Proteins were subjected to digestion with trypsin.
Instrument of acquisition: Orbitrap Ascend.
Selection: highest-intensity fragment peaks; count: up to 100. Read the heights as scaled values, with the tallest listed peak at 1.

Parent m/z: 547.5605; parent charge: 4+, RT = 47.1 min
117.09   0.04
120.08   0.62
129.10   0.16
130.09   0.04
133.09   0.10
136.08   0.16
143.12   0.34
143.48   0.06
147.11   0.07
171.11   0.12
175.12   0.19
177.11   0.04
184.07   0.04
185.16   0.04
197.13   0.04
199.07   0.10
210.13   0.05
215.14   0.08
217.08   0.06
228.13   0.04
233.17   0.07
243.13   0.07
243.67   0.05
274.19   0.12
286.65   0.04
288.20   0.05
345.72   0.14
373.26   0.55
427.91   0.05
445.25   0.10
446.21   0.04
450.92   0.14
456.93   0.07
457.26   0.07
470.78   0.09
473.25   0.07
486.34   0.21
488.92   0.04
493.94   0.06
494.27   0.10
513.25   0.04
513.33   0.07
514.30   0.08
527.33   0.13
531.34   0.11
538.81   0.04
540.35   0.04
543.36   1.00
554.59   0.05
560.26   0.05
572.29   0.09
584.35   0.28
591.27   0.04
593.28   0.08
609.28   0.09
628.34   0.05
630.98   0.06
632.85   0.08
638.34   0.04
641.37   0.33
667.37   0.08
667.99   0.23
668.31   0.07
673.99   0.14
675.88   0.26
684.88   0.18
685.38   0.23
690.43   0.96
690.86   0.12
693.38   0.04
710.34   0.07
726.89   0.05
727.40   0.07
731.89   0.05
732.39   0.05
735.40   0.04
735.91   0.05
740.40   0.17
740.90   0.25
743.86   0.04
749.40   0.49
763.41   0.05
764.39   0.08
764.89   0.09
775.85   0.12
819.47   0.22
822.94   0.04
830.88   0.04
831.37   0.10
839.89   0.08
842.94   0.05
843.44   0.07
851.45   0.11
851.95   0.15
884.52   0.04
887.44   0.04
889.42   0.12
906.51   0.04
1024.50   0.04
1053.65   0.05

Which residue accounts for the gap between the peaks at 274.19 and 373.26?
For a gap of 99.07, the match is valine (V), with residue mass 99.07.

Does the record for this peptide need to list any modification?
The answer is yes: carbamidomethylation on K6.

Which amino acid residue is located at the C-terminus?
Arginine, i.e. R.

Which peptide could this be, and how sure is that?
KLAQVK(cam)TNINNSEFGIVVR [high]

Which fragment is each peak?
immonium F at 120.08 | GI-CO internal at 143.12 | GI internal at 171.11 | y1 at 175.12 | SE-H2O internal at 199.07 | SE internal at 217.08 | QV internal at 228.13 | y4 2+ at 243.67 | y2 at 274.19 | y6 2+ at 345.72 | y3 at 373.26 | b11 3+ at 427.91 | y8-NH3 2+ at 445.25 | b12 3+ at 456.93 | b12 3+ isotope at 457.26 | b8 2+ at 470.78 | y4 at 486.34 | QVK(cam)T internal at 514.30 | b9 2+ at 527.33 | b5 at 540.35 | y5 at 543.36 | b10 2+ at 584.35 | b11-NH3 2+ at 632.85 | b11 2+ at 641.37 | b12-H2O 2+ at 675.88 | b12 2+ at 684.88 | b12 2+ isotope at 685.38 | y6 at 690.43 | y13 2+ at 731.89 | y13 2+ isotope at 732.39 | b13-H2O 2+ at 740.40 | b13-NH3 2+ at 740.90 | b13 2+ at 749.40 | y7 at 819.47 | b14 2+ at 822.94 | b15-NH3 2+ at 842.94 | b15-NH3 2+ isotope at 843.44 | b15 2+ at 851.45 | b15 2+ isotope at 851.95 | y8 at 906.51 | b9 at 1053.65

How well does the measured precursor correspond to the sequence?
A theoretical m/z of 547.5616 puts the error at -1.9 ppm.